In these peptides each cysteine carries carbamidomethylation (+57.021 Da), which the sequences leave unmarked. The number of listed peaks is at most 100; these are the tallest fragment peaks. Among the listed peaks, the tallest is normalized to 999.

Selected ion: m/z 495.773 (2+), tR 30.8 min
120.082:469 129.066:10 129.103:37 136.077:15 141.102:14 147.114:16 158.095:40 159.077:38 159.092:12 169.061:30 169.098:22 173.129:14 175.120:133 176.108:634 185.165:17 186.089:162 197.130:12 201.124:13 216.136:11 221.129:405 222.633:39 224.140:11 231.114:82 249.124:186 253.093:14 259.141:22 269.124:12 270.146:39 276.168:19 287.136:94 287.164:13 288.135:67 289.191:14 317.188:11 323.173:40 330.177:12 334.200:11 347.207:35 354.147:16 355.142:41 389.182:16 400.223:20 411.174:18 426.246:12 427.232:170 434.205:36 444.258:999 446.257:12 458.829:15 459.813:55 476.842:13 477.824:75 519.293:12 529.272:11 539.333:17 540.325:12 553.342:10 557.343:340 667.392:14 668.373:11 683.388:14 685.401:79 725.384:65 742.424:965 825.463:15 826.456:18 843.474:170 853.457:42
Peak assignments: y1 +R 175.120, y2 +T 276.168, y3 +A 347.207, y4 +P 444.258, y4²⁺ 222.633, y5 +L 557.343, y6 +Q 685.401, y7 +G 742.424, y8 +T 843.474, b2 +FT 249.124, b4 +GQ 434.205, y1-NH3 158.095, y2-NH3 259.141, y3-NH3 330.177, y4-H2O 426.246, y4-NH3 427.232, y5-H2O 539.333, y6-H2O 667.392, y6-NH3 668.373, y6-H2O²⁺ 334.200, y8-H2O 825.463, b2-H2O 231.114, b3-H2O 288.135, a2 221.129, internal-PA-CO 141.102, internal-TG 159.077, internal-PA 169.098, internal-GQ 186.089, internal-TGQ-H2O 269.124, internal-PAT 270.146, internal-TGQ 287.136, internal-TGQL 400.223, imm(F) 120.082
Sequence: FTGQLPATR
Est. probability: 99%
Lower-ranked matches: none
Chemical formula: C44H71N13O13
Theoretical neutral mass: 989.5294 Da
Intensity explained: 78%
Species: Homo sapiens

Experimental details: organism=Homo sapiens. The spectra were recorded with HCD fragmentation.